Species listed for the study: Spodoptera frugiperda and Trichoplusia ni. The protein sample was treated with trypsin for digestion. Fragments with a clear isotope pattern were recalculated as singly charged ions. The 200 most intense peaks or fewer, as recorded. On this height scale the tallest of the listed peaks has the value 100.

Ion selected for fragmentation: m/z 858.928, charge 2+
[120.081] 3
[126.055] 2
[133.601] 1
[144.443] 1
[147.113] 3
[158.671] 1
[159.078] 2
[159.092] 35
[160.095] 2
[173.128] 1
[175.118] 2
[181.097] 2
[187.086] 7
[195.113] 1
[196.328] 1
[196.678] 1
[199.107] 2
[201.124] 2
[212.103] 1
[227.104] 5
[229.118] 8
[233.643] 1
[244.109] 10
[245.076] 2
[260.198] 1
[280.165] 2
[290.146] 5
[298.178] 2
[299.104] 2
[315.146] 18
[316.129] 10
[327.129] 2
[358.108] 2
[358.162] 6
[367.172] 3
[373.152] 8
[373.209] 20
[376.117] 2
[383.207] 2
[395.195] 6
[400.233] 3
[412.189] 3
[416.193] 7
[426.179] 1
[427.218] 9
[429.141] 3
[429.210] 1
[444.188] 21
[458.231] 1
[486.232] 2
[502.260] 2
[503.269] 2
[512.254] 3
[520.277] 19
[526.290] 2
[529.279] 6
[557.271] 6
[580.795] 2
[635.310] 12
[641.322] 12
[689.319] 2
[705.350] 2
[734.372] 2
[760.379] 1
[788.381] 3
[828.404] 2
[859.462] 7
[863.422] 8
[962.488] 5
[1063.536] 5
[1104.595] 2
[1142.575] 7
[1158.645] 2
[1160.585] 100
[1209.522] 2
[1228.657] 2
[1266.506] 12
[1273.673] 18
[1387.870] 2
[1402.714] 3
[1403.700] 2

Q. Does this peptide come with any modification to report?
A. No, none.

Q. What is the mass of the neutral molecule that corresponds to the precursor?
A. 1715.841 Da, which is the difference m/z − 1.00728 multiplied by 2.

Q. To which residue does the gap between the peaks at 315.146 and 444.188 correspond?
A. Peak-to-peak difference 129.042; matches glutamate (E), residue mass 129.043.

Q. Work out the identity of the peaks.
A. 120.081 is immonium F | 147.113 is y1 | 159.092 is immonium W | 160.095 is immonium W isotope | 173.128 is internal-TV-CO | 181.097 is internal-PT-H2O | 199.107 is internal-PT | 201.124 is internal-TV | 227.104 is internal-PE | 229.118 is internal-VE | 244.109 is internal-GW | 280.165 is internal-PTV-H2O | 298.178 is internal-PTV | 315.146 is b3 | 316.129 is internal-WE | 373.152 is internal-GWE | 373.209 is y3 | 416.193 is a4 | 426.179 is b4-H2O | 427.218 is internal-PTVE | 444.188 is b4 | 486.232 is internal-GWEL | 502.260 is y4-H2O | 520.277 is y4 | 526.290 is internal-PTVEV | 529.279 is a5 | 557.271 is b5 | 580.795 is y10 2+ | 635.310 is y5 | 734.372 is y6 | 863.422 is y7 | 962.488 is y8 | 1063.536 is y9 | 1142.575 is y10-H2O | 1160.585 is y10 | 1273.673 is y11 | 1402.714 is y12

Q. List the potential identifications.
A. AGWELPTVEVDFPEK (confidence 99%)

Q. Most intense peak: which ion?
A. The peak at m/z 1160.585 belongs to y10, i.e. the last 10 residues (PTVEVDFPEK), charge 1+.